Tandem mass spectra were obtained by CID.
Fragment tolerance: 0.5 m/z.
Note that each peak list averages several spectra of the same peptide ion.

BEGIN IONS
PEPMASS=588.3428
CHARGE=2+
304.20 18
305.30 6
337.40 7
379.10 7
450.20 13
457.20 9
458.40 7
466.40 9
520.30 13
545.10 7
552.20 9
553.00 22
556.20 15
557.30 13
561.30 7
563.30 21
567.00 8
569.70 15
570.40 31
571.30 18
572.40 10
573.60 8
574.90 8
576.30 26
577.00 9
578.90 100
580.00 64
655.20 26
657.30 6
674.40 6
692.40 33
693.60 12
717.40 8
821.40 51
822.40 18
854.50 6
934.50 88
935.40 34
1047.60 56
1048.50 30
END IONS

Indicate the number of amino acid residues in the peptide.
9 residues long.

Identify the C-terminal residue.
R, arginine.

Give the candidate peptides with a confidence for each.
KLIEELQFR - near certain

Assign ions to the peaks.
450.20 y3 | 563.30 y4 | 692.40 y5 | 821.40 y6 | 934.50 y7 | 1047.60 y8 | 854.50 b7 | 304.20 y2-H2O | 674.40 y5-H2O | 337.40 b3-H2O | 578.90 precursor-H2O^2 | 693.60 y5+i | 822.40 y6+i | 935.40 y7+i | 1048.50 y8+i